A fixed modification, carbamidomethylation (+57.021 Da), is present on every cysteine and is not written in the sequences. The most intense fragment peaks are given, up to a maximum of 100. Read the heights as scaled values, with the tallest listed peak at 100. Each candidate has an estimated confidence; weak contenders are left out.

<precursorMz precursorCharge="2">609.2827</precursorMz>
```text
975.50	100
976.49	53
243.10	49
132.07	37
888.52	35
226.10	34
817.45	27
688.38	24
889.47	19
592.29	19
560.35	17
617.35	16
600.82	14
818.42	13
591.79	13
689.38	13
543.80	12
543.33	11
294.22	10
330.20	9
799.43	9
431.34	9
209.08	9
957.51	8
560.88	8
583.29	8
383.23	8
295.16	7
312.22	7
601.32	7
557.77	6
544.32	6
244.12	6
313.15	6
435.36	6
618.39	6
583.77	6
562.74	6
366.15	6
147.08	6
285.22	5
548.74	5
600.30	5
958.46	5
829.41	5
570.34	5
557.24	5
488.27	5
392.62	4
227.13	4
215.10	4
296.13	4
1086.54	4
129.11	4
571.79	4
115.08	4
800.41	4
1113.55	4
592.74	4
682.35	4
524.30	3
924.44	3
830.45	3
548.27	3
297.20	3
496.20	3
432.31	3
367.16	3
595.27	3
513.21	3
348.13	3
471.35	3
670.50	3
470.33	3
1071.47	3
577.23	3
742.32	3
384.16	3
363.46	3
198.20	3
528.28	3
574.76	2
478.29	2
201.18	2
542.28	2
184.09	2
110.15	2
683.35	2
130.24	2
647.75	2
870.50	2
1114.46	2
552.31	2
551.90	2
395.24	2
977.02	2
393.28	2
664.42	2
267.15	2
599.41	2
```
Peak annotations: 147.08 is y1, 294.22 is y2, 431.34 is y3, 560.35 is y4, 617.35 is y5, 688.38 is y6, 817.45 is y7, 888.52 is y8, 975.50 is y9, 243.10 is b2, 330.20 is b3, 601.32 is b6, 924.44 is b9, 1071.47 is b10, 129.11 is y1-H2O, 542.28 is y4-H2O, 599.41 is y5-H2O, 799.43 is y7-H2O, 870.50 is y8-H2O, 957.51 is y9-H2O, 1086.54 is y10-NH3, 226.10 is b2-NH3, 312.22 is b3-H2O, 383.23 is b4-H2O, 513.21 is b5-NH3, 583.29 is b6-H2O, 215.10 is a2, 543.33 is y4-NH3 or y10-H2O++, 110.15 is immonium H, 432.31 is y3 13C, 618.39 is y5 13C, 689.38 is y6 13C, 818.42 is y7 13C, 889.47 is y8 13C, 976.49 is y9 13C
Peptide call: NQSAEAGEHFK
Est. probability: 99%
Formula: C51H76N16O19; Calculated monoisotopic mass: 1216.5473 Da; Error: +2.9 ppm; Protein's organism: Nitrosopumilus maritimus; Neutral mass: 1216.551 Da

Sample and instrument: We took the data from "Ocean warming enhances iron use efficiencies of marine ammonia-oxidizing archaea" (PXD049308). The specimen is from Nitrosopumilus maritimus SCM1. The study asks how growth temperature and iron availability interact to shape iron requirements and iron use efficiency in the marine ammonia-oxidizing archaeon Nitrosopumilus maritimus SCM1. Cultures were grown at 23, 27 and 32 °C under low-iron (250 nM) and high-iron (1.25 µM) conditions, and whole-cell proteomes were compared. Sample details: strain: SCM1; material: whole cells; medium: trace metal clean medium with 1 mM ammonia. Proteolytic enzyme: trypsin. Data acquired on Orbitrap Fusion. Fragment masses are of low resolution, good to about 0.5 m/z.